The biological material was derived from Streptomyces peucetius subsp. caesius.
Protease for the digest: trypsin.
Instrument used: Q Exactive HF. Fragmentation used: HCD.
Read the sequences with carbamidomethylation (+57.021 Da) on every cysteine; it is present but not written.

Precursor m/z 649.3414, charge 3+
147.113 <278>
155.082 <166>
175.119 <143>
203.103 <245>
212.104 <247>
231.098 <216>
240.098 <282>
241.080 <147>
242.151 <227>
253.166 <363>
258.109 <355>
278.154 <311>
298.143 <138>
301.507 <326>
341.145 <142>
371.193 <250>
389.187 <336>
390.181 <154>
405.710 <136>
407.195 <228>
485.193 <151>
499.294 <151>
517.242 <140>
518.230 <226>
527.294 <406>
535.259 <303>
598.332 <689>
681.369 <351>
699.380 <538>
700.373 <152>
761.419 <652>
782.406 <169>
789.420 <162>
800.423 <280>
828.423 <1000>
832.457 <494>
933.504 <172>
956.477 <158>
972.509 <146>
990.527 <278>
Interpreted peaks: 147.113: y1; 278.154: y2; 407.195: y3; 535.259: y4; 761.419: y6; 832.457: y7; 933.504: y8; 990.527: y9; 527.294: b4; 598.332: b5; 699.380: b6; 828.423: b7; 956.477: b8; 389.187: y3-H2O; 517.242: y4-H2O; 518.230: y4-NH3; 972.509: y9-H2O; 253.166: b2-NH3; 681.369: b6-H2O; 405.710: b7-H2O++; 800.423: a7; 203.103: int. TE-CO; 231.098: int. TE; 240.098: int. QE-H2O; 242.151: int. IQ; 258.109: int. QE; 371.193: int. IQE
ID: LRQEATEQGTAIIQEMK
Probability correct: 99%
Alternatives: nothing close
Theoretical neutral mass: 1944.9939 Da
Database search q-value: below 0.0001
Source protein: ATP synthase subunit b (atpF, A0ABY6IEN9)
Precursor neutral mass: 1945.002 Da
Order taken from the database: L1-E4